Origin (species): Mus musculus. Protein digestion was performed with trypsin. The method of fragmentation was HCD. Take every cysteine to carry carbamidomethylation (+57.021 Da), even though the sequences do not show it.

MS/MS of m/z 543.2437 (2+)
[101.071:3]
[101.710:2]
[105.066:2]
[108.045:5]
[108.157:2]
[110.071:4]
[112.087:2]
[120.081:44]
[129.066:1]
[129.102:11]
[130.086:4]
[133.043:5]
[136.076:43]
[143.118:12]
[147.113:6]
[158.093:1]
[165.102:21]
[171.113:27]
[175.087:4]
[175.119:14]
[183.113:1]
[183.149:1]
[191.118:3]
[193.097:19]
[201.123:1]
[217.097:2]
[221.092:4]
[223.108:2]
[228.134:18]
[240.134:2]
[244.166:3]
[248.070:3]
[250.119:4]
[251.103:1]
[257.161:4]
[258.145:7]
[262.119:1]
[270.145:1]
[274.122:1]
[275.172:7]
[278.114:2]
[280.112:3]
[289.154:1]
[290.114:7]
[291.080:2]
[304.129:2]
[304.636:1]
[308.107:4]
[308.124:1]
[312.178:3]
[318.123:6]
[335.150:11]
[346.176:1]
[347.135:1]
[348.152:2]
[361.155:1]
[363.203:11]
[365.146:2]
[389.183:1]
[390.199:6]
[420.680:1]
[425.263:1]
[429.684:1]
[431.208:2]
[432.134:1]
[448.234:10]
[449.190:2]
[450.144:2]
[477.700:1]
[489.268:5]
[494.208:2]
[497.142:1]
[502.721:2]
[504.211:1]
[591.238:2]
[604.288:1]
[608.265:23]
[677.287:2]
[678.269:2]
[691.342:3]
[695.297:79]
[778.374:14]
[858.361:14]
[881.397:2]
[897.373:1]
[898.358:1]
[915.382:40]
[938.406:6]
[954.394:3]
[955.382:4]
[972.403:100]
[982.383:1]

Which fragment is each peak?
ion	m/z
y1	175.119
y2	335.150
y3	448.234
y4	608.265
y4²⁺	304.636
y5	695.297
y5²⁺	348.152
y6	858.361
y6²⁺	429.684
y7	915.382
y8	972.403
b2	171.113
b3	228.134
y1-NH3	158.093
y2-NH3	318.123
y3-NH3	431.208
y4-NH3	591.238
y5-H2O	677.287
y5-NH3	678.269
y6-H2O²⁺	420.680
y7-H2O	897.373
y7-NH3	898.358
y7-H2O²⁺	449.190
y8-H2O	954.394
y8-NH3	955.382
y8-H2O²⁺	477.700
a2	143.118
internal GY-CO	193.097
internal GY	221.092
internal YS-CO	223.108
internal SC	248.070
internal YS	251.103
internal CI	274.122
internal GGY	278.114
internal GYS-H2O	290.114
internal GYS	308.124
internal SCI	361.155
internal GGYS	365.146
imm R-NH3	112.087
imm C(cam)	133.043
imm Y	136.076

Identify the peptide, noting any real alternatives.
LGGYSCICR
Posterior probability: 90%

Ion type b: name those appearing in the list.
b2 and b3.

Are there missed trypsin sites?
It has none.